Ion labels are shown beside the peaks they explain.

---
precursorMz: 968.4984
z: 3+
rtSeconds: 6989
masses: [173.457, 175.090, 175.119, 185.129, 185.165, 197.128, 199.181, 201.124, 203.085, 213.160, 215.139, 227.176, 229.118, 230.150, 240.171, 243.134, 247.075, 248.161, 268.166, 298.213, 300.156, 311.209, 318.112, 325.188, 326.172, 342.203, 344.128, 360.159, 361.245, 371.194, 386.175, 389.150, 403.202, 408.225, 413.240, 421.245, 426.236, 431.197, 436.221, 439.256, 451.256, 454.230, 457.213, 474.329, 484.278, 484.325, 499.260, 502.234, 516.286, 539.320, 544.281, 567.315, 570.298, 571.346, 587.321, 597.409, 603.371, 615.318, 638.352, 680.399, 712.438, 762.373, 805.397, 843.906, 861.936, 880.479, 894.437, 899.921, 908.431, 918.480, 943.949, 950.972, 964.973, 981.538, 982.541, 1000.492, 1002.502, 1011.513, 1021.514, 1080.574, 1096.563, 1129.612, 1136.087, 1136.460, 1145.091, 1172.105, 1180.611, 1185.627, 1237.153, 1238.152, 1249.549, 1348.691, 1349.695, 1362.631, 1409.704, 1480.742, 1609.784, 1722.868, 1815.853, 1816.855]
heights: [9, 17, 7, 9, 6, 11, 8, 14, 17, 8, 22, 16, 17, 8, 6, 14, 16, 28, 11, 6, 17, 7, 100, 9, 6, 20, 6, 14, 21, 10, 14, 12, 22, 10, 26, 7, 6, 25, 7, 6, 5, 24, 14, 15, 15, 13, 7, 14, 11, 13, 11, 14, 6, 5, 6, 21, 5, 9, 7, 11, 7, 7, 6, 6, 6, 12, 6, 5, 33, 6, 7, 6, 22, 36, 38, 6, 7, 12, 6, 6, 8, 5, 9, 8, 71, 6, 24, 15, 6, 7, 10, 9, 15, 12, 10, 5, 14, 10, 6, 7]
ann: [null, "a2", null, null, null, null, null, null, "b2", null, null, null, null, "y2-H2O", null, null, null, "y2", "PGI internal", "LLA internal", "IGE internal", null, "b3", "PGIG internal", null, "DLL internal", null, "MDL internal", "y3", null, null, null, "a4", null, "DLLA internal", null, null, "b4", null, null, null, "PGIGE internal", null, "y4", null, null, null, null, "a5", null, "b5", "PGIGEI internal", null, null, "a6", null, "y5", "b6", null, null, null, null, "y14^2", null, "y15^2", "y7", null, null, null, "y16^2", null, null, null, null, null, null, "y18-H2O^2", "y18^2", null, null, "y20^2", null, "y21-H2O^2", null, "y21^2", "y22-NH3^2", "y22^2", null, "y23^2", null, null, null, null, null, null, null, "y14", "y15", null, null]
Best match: AMDLLAPGIGEIIGGSQREDNYELLTK (prob. 99%)
Mods: none; Mass error: -0.4 ppm; Bond coverage: 15 of 26; Protein match: Asparagine--tRNA ligase (asnS, Q8RH70); Position in protein: 374-400; Species: Fusobacterium nucleatum; Measured neutral mass: 2902.473 Da; Stretches of unproven order: A1-M2, G8-I9, G10-E11, G14-D20, N21-Y22, T26-K27

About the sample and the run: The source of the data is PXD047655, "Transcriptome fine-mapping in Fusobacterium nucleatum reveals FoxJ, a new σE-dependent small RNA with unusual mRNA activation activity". Sample source (organism): Fusobacterium nucleatum subsp. nucleatum ATCC 23726. Recorded for this sample: strain: ATCC 23726; material: cells; genome: NZ_CP028109.1. The protein sample was treated with trypsin for digestion. Acquisition: HCD on Orbitrap Fusion.